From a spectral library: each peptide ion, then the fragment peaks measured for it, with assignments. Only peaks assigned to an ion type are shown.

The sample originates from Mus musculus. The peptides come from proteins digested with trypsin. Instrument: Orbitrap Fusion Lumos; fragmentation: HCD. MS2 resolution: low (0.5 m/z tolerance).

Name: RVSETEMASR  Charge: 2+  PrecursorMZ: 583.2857
MZ:129.1; int:10; id:a1
MZ:157.1; int:14; id:y1-H2O
MZ:175.1; int:14; id:y1
MZ:245.2; int:8; id:y2-NH3
MZ:316.1; int:6; id:y3-NH3
MZ:343.2; int:6; id:b3
MZ:464.2; int:12; id:y4
MZ:472.3; int:9; id:b4
MZ:555.3; int:8; id:b5-H2O
MZ:574.6; int:100; id:prec-H2O^2
MZ:694.2; int:8; id:y6
MZ:702.3; int:14; id:b6
MZ:805.4; int:8; id:a7 or y7-H2O
MZ:806.3; int:29; id:y7-NH3
MZ:833.4; int:8; id:b7
MZ:904.3; int:11; id:b8
MZ:910.4; int:11; id:y8
MZ:991.4; int:8; id:b9
Conf.: very strong

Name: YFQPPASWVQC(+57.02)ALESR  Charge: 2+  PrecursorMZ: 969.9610
MZ:120.0; int:4; id:immonium F
MZ:262.3; int:5; id:y2
MZ:283.2; int:11; id:a2
MZ:311.1; int:4; id:b2
MZ:439.1; int:4; id:b3
MZ:575.3; int:2; id:y5
MZ:702.7; int:8; id:y12^2
MZ:735.3; int:4; id:y6
MZ:751.1; int:100; id:y13^2
MZ:846.3; int:3; id:y7-NH3
MZ:863.3; int:7; id:y7
MZ:864.5; int:3; id:y7+i
MZ:962.4; int:4; id:y8
MZ:963.3; int:2; id:y8+i
MZ:1403.6; int:2; id:y12
MZ:1500.6; int:4; id:y13
MZ:1501.6; int:2; id:y13+i
Conf.: very strong